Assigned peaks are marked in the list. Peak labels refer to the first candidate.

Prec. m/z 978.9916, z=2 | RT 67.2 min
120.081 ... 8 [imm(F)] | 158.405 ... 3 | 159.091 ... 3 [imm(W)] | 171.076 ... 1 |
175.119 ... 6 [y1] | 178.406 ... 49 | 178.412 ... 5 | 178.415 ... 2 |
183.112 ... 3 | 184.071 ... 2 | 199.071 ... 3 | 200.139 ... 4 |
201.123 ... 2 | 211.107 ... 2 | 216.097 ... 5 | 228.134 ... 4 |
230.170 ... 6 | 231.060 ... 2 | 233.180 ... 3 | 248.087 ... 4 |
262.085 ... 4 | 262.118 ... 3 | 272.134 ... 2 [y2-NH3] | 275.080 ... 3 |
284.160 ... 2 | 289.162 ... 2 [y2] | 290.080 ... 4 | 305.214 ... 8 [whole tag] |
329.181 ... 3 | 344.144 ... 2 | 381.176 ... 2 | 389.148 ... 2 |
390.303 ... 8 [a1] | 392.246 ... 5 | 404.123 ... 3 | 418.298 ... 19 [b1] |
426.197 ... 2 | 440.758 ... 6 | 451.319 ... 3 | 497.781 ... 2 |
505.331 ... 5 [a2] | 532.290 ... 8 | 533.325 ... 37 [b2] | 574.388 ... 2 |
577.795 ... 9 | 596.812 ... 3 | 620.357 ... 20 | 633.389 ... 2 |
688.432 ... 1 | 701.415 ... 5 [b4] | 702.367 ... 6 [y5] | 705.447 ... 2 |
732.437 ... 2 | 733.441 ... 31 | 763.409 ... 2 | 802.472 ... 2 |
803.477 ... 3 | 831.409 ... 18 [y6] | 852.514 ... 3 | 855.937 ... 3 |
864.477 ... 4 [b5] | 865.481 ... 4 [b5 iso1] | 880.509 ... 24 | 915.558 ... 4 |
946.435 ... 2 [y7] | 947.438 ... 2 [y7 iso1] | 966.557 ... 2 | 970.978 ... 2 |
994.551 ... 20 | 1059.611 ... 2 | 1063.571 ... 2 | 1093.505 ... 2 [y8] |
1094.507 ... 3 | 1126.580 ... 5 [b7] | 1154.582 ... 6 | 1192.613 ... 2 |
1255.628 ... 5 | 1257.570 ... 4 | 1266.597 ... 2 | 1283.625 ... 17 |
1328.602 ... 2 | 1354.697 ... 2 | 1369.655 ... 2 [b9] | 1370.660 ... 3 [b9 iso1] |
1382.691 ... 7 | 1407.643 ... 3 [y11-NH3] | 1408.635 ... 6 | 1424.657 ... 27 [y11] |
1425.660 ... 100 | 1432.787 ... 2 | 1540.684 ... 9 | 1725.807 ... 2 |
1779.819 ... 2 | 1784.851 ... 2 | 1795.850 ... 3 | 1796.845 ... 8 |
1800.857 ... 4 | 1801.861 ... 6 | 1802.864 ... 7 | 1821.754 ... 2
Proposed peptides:
- (+304.21)-IDPAYFDENWLNR (confidence 99%)
Calculated mass: 1955.9702 Da
Intensity explained: 27%
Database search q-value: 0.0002
Protein: Protein Hook homolog 3 (HOOK3, Q86VS8)
Taxon: Homo sapiens
Residues whose order the peaks leave open: P3-A4, W10-L11

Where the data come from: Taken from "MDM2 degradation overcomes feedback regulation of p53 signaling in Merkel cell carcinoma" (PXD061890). Biological source: Homo sapiens. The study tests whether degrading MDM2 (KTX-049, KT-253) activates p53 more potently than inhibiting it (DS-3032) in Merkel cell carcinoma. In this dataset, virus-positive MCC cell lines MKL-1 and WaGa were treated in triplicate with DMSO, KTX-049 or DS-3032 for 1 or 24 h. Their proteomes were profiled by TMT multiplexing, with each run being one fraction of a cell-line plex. Proteins were cut into peptides with trypsin. Acquired on Orbitrap Fusion Lumos with HCD.